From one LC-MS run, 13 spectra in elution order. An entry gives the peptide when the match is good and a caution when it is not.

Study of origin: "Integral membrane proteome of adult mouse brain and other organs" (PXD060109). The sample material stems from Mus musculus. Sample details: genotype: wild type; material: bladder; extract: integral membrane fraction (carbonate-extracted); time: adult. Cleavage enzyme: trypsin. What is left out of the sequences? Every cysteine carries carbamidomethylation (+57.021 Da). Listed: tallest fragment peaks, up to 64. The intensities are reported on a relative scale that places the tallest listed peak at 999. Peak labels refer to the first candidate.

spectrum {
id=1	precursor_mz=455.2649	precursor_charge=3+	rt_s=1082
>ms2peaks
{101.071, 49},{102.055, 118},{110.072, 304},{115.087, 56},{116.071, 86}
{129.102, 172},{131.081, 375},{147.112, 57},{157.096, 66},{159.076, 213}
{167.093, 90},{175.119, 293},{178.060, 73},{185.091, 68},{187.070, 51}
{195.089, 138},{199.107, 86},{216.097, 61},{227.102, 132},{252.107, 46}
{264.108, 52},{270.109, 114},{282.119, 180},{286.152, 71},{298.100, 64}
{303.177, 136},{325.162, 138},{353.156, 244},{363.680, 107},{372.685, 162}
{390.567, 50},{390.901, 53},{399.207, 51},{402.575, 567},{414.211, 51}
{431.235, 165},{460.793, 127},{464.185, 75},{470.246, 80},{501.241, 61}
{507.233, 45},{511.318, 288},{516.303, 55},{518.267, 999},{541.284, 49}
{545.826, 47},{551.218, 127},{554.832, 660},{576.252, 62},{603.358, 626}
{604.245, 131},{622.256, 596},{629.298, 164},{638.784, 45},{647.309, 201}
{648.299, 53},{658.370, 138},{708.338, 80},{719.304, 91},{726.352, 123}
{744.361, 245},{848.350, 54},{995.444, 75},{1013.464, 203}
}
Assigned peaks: nothing assigned
Ranked matches: none found
Part of the spectrum fits: ASGHPGDPESQQR, charge 3, m/z 455.88; its peaks: 159.076: b2, 175.119: y1, 216.097: b3, 303.177: y2, 353.156: b4, 431.235: y3, 507.233: b6, 518.267: y4, 622.256: b7, 647.309: y5, 744.361: y6, 848.350: b9, 1013.464: y9

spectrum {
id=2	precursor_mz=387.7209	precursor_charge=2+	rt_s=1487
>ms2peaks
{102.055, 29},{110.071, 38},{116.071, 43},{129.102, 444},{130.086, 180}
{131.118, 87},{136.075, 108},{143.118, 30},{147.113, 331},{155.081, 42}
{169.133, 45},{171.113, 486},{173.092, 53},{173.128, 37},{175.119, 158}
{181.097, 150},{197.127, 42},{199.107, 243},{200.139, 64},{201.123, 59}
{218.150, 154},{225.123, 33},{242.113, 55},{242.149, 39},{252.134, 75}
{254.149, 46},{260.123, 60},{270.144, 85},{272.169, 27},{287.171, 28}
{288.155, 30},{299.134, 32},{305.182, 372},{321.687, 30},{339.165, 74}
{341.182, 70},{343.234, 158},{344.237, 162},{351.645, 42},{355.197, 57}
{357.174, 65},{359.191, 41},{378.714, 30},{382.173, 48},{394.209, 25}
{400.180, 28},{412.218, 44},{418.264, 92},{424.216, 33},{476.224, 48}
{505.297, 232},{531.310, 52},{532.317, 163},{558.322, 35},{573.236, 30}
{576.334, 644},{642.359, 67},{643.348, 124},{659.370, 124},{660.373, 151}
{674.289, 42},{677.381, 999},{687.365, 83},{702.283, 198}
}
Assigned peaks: 147.113: y1, 218.150: y2, 305.182: y3, 418.264: y4, 357.174: b3, 129.102: y1-H2O, 130.086: y1-NH3, 200.139: y2-H2O, 201.123: y2-NH3, 287.171: y3-H2O, 288.155: y3-NH3, 643.348: y6-H2O, 225.123: b2-H2O, 339.165: b3-H2O, 378.714: p-H2O(2+), 102.055: Imm-E
Ranked matches:
- LENLSAK (90%)
Formula: C33H59N9O12
Calculated mass: 773.4283 Da

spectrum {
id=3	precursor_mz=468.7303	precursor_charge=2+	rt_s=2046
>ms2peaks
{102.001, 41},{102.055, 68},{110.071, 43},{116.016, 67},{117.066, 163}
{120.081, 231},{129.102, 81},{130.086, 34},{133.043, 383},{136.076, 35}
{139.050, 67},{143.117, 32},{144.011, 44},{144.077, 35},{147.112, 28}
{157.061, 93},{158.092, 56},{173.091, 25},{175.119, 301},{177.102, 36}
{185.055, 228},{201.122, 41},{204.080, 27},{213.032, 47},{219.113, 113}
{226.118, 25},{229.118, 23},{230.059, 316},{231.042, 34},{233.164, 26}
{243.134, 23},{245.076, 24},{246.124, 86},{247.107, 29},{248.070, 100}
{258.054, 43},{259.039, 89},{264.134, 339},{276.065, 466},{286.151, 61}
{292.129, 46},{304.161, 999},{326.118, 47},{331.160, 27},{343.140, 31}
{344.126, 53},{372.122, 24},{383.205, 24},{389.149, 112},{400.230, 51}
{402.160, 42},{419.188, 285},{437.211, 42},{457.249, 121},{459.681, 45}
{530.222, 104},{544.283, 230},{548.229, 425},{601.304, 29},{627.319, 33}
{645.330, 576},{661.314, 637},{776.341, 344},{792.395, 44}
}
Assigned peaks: nothing assigned
Ranked matches: no confident match
Part of the spectrum fits: CDLEDER, charge 2, m/z 468.69; its peaks: 175.119: y1, 276.065: b2, 304.161: y2, 389.149: b3, 419.188: y3, 548.229: y4, 661.314: y5, 776.341: y6

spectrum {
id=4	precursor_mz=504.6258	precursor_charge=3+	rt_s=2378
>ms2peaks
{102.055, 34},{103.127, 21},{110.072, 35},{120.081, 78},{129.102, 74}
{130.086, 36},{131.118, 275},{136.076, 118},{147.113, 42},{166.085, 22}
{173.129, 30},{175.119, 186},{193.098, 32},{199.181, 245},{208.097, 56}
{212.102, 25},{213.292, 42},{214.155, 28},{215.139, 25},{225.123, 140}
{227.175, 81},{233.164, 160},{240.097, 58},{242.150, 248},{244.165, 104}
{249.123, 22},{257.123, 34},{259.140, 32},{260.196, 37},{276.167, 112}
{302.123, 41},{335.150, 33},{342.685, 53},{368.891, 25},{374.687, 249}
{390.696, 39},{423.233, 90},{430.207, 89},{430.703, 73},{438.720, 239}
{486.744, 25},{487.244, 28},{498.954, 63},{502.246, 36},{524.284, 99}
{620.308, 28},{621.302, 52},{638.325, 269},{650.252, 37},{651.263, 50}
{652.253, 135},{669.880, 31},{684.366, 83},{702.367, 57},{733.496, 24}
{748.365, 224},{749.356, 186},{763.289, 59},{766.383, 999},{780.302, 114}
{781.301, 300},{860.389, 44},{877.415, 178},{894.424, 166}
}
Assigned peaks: nothing assigned
Ranked matches: unknown

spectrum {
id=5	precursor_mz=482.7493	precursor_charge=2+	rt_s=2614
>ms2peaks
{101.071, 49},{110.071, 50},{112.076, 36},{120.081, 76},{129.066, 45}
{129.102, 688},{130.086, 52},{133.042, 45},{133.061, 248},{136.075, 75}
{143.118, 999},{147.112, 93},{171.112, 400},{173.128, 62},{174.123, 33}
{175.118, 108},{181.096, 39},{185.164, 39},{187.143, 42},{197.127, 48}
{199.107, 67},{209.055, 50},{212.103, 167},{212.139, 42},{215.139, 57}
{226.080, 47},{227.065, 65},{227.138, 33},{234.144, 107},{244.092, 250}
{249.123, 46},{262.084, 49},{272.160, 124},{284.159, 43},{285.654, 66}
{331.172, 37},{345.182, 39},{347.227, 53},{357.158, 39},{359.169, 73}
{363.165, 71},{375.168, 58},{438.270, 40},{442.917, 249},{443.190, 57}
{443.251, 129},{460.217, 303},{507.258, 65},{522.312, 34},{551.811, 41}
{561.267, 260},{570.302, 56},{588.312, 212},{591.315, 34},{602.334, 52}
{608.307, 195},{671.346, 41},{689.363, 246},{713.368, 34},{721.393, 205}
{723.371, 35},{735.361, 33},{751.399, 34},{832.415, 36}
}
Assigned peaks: nothing assigned
Ranked matches: no peptide assigned

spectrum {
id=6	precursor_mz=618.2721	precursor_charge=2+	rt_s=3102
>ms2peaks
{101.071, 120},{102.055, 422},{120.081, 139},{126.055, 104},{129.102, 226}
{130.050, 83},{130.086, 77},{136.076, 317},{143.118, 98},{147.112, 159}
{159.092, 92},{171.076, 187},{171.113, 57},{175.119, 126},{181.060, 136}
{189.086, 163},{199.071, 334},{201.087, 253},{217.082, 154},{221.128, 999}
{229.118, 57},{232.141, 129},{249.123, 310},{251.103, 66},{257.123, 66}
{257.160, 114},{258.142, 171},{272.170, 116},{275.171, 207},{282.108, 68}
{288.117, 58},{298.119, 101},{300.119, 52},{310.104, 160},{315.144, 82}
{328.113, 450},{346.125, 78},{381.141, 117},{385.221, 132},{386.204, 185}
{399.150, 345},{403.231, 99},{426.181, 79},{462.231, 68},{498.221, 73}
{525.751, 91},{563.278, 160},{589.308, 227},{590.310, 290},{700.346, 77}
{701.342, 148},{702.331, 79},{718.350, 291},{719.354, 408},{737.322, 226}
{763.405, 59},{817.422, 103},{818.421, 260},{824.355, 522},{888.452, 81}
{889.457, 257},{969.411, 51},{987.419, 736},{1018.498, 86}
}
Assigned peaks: nothing assigned
Ranked matches: no reliable match

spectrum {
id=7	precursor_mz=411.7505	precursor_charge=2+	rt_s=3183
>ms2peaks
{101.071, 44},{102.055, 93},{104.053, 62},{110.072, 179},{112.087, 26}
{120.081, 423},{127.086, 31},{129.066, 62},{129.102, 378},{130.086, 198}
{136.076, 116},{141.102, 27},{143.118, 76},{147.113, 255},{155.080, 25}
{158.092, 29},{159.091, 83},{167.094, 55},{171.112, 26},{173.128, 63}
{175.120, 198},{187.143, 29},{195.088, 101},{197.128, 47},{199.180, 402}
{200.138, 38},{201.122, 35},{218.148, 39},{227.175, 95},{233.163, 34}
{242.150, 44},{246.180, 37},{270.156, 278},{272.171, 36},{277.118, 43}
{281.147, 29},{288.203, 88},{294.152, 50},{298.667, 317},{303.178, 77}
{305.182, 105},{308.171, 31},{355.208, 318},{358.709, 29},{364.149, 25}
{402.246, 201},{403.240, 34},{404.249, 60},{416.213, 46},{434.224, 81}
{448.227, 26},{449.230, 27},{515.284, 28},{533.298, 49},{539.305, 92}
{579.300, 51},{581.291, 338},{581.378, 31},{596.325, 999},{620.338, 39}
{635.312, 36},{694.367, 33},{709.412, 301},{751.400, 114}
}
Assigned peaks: 175.120: y1, 288.203: y2, 402.246: y3, 539.305: y4, 270.156: y4(2+), 709.412: y6, 355.208: y6(2+), 171.112: b2, 158.092: y1-NH3, 143.118: a2, 403.240: p-NH3(2+), 308.171: int(GLH), 110.072: Imm-H, 112.087: Imm-R-NH3
Ranked matches:
- IGLHNLR (90%)
Formula: C36H63N13O9
Calculated mass: 821.4872 Da

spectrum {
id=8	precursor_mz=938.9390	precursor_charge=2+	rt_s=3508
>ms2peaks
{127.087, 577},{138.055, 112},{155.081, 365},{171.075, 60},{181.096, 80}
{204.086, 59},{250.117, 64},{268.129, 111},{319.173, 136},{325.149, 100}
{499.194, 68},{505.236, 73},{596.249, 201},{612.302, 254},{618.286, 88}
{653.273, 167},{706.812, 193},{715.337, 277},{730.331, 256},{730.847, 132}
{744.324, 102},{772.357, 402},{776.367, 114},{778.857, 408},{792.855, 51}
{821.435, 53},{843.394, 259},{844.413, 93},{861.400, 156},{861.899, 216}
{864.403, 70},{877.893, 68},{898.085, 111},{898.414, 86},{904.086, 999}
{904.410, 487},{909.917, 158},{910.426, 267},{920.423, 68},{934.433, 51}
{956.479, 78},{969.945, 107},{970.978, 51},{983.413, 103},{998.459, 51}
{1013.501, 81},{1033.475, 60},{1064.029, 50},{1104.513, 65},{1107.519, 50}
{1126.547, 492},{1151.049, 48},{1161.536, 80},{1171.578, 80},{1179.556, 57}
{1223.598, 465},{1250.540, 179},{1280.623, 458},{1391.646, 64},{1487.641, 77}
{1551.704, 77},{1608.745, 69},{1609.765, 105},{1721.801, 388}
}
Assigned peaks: nothing assigned
Ranked matches: not identified

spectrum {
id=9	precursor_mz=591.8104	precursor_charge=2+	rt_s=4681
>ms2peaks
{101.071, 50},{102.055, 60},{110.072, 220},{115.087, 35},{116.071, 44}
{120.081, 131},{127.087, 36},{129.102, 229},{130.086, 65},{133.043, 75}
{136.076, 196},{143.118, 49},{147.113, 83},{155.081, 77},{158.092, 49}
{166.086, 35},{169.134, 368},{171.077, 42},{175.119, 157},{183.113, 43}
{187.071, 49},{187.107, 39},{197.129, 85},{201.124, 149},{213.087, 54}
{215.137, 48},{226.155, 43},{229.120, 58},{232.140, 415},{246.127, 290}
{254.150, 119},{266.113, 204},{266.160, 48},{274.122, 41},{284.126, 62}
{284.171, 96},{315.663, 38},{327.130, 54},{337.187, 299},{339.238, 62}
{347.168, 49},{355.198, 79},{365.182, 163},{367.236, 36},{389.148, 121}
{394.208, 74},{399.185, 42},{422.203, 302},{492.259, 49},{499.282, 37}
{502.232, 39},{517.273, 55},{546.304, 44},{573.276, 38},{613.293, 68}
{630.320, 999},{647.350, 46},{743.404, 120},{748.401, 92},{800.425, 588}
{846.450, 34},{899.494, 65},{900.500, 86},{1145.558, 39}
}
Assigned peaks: nothing assigned
Ranked matches: not identified

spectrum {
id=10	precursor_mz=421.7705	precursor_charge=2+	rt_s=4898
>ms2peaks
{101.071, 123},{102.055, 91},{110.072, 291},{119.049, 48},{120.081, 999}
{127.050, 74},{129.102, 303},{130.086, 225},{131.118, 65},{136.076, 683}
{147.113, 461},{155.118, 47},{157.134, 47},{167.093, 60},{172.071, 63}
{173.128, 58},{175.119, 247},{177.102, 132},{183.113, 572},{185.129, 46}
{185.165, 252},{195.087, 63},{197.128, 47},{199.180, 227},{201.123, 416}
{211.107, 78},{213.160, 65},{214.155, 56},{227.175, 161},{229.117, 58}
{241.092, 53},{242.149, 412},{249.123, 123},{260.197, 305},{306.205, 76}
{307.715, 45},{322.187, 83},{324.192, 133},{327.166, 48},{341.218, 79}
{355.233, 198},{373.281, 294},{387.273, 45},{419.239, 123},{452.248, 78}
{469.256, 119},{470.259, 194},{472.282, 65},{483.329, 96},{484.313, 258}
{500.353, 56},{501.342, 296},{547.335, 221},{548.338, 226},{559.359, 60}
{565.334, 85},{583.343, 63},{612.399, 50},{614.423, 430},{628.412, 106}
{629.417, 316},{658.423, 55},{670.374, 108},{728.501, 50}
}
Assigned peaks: nothing assigned
Ranked matches: no reliable match

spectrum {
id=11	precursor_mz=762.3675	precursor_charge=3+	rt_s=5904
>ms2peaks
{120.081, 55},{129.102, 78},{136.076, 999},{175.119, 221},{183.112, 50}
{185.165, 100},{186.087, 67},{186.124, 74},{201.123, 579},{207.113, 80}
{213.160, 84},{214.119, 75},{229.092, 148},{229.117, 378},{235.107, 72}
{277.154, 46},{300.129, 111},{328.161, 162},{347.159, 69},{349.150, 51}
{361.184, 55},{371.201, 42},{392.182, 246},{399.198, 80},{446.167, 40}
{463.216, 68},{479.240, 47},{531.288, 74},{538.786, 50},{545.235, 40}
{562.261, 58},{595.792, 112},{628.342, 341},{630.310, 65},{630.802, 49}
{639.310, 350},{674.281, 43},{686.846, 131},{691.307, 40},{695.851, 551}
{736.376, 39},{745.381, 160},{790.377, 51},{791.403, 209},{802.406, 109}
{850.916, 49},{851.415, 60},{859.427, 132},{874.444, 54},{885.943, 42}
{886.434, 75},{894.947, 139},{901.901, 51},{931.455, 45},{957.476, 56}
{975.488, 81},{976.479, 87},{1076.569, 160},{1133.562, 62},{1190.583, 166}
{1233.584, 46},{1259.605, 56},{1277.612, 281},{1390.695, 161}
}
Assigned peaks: nothing assigned
Ranked matches: unidentified

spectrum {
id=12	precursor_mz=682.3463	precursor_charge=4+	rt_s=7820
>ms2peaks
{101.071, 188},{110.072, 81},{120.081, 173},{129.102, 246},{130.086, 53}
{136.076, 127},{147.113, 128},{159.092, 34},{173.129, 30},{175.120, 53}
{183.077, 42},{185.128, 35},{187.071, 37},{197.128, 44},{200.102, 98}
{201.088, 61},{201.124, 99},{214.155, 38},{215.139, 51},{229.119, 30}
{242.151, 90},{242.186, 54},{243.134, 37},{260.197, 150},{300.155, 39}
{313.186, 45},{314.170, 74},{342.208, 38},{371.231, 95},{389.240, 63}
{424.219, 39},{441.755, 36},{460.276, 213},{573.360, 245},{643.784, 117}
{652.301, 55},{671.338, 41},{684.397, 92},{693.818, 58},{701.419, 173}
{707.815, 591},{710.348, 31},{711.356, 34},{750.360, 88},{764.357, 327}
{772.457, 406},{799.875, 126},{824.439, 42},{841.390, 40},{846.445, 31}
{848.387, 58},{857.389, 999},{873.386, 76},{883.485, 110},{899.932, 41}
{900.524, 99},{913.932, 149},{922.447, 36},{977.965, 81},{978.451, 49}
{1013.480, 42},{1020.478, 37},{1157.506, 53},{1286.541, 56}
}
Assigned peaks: nothing assigned
Ranked matches: unknown

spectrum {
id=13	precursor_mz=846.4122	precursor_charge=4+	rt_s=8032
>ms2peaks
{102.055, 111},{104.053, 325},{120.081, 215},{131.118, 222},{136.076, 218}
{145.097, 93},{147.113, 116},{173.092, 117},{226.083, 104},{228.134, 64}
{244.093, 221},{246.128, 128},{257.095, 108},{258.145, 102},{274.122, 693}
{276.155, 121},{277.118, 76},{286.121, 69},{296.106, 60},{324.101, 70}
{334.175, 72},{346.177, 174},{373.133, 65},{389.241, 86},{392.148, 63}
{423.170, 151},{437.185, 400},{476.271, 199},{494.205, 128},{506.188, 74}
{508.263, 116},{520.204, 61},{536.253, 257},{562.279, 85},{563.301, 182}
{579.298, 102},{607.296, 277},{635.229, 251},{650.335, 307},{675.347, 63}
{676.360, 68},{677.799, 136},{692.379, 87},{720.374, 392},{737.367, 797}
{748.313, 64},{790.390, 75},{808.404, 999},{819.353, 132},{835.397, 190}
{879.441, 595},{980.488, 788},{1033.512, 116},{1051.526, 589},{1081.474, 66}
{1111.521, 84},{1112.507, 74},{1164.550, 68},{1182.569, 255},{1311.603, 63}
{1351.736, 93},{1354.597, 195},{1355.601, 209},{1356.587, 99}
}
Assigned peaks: nothing assigned
Ranked matches: no peptide assigned